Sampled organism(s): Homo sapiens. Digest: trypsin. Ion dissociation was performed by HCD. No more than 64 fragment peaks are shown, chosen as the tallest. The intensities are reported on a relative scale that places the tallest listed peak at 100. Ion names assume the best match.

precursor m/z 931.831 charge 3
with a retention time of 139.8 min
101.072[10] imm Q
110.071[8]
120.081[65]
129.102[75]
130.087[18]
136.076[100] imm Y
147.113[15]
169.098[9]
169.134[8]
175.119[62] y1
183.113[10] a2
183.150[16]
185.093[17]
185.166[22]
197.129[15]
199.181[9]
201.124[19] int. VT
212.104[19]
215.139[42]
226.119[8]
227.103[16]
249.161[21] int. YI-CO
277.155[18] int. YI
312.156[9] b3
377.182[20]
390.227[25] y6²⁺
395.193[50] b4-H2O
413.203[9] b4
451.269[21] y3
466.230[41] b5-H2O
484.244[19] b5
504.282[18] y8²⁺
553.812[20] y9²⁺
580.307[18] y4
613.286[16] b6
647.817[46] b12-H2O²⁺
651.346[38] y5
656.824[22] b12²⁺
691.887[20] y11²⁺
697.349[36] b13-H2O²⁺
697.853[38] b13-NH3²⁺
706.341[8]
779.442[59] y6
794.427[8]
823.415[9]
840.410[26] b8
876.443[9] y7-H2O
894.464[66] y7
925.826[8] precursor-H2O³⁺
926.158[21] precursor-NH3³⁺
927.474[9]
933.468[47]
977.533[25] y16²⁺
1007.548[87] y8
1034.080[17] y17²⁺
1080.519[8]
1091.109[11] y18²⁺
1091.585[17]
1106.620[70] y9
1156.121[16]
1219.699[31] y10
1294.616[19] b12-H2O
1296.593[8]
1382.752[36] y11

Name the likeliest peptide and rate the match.
[-17.0265]-QVTTAENLKDQTVYIVLDKAEYLR (prob. 99%)

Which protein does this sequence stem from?
Origin recognition complex subunit 5 (ORC5, O43913), residues 108 to 131.